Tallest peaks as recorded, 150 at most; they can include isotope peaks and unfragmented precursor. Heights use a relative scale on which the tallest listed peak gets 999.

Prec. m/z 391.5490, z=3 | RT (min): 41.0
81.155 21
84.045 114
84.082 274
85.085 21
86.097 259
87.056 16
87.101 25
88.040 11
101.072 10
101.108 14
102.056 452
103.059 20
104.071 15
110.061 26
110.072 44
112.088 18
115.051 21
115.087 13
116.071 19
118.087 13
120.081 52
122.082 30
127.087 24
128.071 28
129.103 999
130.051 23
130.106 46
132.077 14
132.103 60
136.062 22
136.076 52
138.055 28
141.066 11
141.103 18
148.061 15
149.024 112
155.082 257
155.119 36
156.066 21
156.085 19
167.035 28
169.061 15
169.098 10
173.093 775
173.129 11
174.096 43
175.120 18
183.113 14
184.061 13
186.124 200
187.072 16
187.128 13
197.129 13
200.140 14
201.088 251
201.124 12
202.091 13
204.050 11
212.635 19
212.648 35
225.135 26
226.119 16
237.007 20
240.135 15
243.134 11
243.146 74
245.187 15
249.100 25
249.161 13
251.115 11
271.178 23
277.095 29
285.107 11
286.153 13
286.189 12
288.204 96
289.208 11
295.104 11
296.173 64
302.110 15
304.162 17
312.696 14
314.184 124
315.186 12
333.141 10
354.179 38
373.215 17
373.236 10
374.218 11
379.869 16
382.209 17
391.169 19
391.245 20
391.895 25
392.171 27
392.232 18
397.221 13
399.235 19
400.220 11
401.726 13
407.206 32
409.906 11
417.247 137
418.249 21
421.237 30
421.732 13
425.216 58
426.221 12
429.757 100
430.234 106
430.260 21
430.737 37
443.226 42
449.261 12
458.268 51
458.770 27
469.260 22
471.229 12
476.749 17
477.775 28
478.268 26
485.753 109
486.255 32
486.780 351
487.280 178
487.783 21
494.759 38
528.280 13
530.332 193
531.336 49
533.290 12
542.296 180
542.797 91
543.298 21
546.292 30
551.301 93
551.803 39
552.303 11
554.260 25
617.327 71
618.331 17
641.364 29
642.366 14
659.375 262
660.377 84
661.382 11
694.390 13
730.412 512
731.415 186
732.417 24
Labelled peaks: y1 (132.103) | y2 (288.204) | y3 (417.247) | y4 (530.332) | y5 (659.375) | y6 (730.412) | y7++ (429.757) | y8++ (458.268) | y9++ (486.780) | y10++ (551.301) | b2 (201.088) | b5 (443.226) | y2-NH3 (271.178) | y3-H2O (399.235) | y3-NH3 (400.220) | y5-H2O (641.364) | y8-H2O++ (449.261) | y9-H2O++ (477.775) | y9-NH3++ (478.268) | y10-H2O++ (542.296) | b5-H2O (425.216) | a2 (173.093) | int. GG-CO (87.056) | int. GG (115.051) | int. EG-H2O (169.061) | int. GK (186.124) | int. EG (187.072) | int. KA (200.140) | int. EL (243.134) | int. GGK (243.146) | int. ER (286.153) | int. GGKA (314.184) | int. ELER (528.280) | imm E-H2O (84.045) | imm K-NH3 (84.082) | imm L/I (86.097) | imm K (101.108) | imm E (102.056) | imm R-NH3 (112.088) | imm K-NH3 isotope (85.085) | imm L/I isotope (87.101) | imm E isotope (103.059) | a2 isotope (174.096) | int. GK isotope (187.128) | b2 isotope (202.091) | y2 isotope (289.208) | int. GGKA isotope (315.186) | y3 isotope (418.249) | b5-H2O isotope (426.221) | y7++ isotope (430.260) | y8++ isotope (458.770) | y9++ isotope (487.280) | y9++ 2nd isotope (487.783) | y4 isotope (531.336) | y10-H2O++ isotope (542.797) | y10-H2O++ 2nd isotope (543.298) | y10++ isotope (551.803) | y10++ 2nd isotope (552.303) | y5-H2O isotope (642.366) | y5 isotope (660.377) | y5 2nd isotope (661.382) | y6 isotope (731.415) | y6 2nd isotope (732.417)
Best hit: AEGGKAELERL
Certainty: 99%
Modifications: none
Chemical formula: C49H85N15O18
Explained intensity: 64%
Bond coverage: 10 of 10
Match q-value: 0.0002
Source protein: Hsp90 co-chaperone Cdc37 (CDC37, Q16543)
Position in protein: 74-84
Organism: Homo sapiens
Measured neutral mass: 1171.625 Da
Order taken from the database: none

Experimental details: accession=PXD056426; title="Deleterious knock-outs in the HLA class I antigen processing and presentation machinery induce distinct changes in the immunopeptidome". The sample derives from Homo sapiens. The sample: strain: HAP1; material: cultured cells; extract: HLA class I immunopeptides (W6/32 immunoprecipitation). Peptides analyzed as is, no protease digest. How were the spectra acquired? On Q Exactive HF, using HCD.